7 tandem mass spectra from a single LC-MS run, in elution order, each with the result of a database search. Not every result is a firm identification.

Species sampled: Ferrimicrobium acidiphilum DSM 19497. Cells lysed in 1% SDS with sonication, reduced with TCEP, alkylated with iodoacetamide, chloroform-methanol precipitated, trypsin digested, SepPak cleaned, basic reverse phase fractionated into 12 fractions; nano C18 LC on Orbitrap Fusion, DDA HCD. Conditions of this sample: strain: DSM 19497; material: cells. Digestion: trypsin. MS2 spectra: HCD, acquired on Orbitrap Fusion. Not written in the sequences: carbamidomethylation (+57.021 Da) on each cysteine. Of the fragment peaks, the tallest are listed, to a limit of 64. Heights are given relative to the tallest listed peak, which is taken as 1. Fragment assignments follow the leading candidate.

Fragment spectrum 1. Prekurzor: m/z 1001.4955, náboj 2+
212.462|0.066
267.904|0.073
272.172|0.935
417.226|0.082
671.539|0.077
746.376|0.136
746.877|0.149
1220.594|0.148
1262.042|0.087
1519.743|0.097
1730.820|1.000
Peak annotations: 272.17 (y2+ +PR); 746.38 (y13++); 1730.82 (b16+); 746.88 (y13++ M+1)
Likeliest peptide: ALNPDLRPGSYLACSDPR - 0.60

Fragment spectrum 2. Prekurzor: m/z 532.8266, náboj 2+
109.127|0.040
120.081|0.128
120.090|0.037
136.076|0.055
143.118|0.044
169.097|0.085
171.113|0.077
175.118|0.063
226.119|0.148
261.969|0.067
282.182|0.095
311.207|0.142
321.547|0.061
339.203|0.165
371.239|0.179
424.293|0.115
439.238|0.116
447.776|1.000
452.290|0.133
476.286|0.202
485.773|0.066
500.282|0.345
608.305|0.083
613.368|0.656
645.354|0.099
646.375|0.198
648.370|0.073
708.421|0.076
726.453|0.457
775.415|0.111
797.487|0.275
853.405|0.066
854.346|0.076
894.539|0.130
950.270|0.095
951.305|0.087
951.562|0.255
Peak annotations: 175.12 (y1+ +R); 371.24 (y3+ +PV); 500.28 (y4+ +E); 613.37 (y5+ +L); 726.45 (y6+ +L); 797.49 (y7+ +A); 894.54 (y8+ +P); 447.78 (y8++); 951.56 (y9+ +G); 476.29 (y9++); 171.11 (b2+ +IG); 339.20 (b4+ +PA); 452.29 (b5+ +L); 143.12 (a2+); 311.21 (a4+); 424.29 (a5+); 169.10 (internal PA); 226.12 (internal GPA); 282.18 (internal PAL)
Likeliest peptide: IGPALLEPVR - 0.99
Chemical formula: C49H85N13O13
Calculated mass: 1063.6390 Da
Error: -0.3 ppm
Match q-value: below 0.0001
Residues whose order the peaks leave open: P8-V9

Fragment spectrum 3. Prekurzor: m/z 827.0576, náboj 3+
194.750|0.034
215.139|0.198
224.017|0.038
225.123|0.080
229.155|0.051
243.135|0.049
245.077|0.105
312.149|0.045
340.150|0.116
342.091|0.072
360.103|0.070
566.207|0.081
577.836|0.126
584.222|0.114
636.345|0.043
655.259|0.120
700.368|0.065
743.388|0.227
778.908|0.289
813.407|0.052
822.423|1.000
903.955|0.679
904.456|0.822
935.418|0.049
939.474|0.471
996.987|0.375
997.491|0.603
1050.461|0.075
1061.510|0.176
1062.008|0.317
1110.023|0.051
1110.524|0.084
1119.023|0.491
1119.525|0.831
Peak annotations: 577.84 (y10++); 743.39 (y13++ +SED); 778.91 (y14++ +A); 822.42 (y15++ +S); 903.96 (y16++ +Y); 939.47 (y17++ +A); 996.99 (y18++ +D); 1061.51 (y19++ +E); 1119.02 (y20++ +D); 243.14 (b2+ +EL); 1110.02 (y20-H2O++); 225.12 (b2-H2O+); 340.15 (b3-H2O+); 584.22 (b5-H2O+); 655.26 (b6-H2O+); 215.14 (a2+); 245.08 (internal DE); 360.10 (internal DED); 904.46 (y16++ M+1); 997.49 (y18++ M+1); 1062.01 (y19++ M+1); 1110.52 (y20-H2O++ M+1); 1119.53 (y20++ M+1)
Likeliest peptide: ELDEDAYSASEDLGINLSRPER - 0.90
Chemical formula: C103H163N29O42
Calculated mass: 2478.1510 Da
Error: -0.0 ppm
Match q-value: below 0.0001
Residues whose order the peaks leave open: E1-L2, S10-D12, L13-R22

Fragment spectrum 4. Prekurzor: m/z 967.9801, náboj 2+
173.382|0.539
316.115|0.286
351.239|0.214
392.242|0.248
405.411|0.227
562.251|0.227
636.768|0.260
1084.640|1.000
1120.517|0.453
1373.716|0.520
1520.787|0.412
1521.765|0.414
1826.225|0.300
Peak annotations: 1084.64 (y12+); 1373.72 (y14+ +CE); 1520.79 (y15+ +F); 316.12 (b3+ +DEA); 562.25 (b5+ +VF)
Likeliest peptide: DEAVFCEPASAASVAGLLK - 0.60

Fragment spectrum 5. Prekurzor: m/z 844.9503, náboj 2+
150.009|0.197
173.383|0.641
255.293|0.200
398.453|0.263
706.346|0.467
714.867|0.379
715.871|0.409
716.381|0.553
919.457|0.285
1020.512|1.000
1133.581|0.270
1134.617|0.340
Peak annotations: 706.35 (y7+); 919.46 (y9+ +NV); 1020.51 (y10+ +T); 1133.58 (y11+ +I)
Likeliest peptide: ILNNTITNVTGNSTAR - 0.90
Chemical formula: C69H121N23O26
Calculated mass: 1687.8853 Da
Error: +0.4 ppm
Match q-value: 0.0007
Residues whose order the peaks leave open: I1-T5, N8-V9, T10-R16

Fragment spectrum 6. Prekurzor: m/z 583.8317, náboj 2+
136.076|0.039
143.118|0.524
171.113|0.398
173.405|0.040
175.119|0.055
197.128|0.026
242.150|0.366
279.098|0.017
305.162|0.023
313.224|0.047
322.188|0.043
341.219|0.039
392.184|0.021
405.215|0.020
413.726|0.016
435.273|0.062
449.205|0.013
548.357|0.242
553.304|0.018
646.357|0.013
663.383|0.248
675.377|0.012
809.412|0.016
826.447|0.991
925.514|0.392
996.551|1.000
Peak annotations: 175.12 (y1+ +R); 322.19 (y2+ +F); 435.27 (y3+ +L); 548.36 (y4+ +L); 663.38 (y5+ +D); 826.45 (y6+ +Y); 413.73 (y6++); 925.51 (y7+ +V); 996.55 (y8+ +A); 171.11 (b2+ +AV); 242.15 (b3+ +A); 341.22 (b4+ +V); 305.16 (y2-NH3+); 646.36 (y5-NH3+); 809.41 (y6-NH3+); 405.22 (y6-NH3++); 143.12 (a2+); 313.22 (a4+); 279.10 (internal YD); 392.18 (internal YDL); 449.21 (internal AVYD); 136.08 (imm. Y)
Likeliest peptide: AVAVYDLLFR - 0.99
Chemical formula: C56H87N13O14
Calculated mass: 1165.6495 Da
Error: -0.6 ppm
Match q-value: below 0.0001
Residues whose order the peaks leave open: A1-V2

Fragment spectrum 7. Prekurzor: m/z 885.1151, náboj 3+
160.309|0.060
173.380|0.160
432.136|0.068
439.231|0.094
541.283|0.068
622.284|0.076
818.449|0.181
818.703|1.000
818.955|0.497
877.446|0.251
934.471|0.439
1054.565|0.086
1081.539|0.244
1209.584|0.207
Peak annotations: 877.45 (y7+); 439.23 (y7++); 934.47 (y8+ +G); 1081.54 (y9+ +F); 1209.58 (y11+ +GA)
Likeliest peptide: LAEAGVTWILENFGAFGPDFETIR - 0.60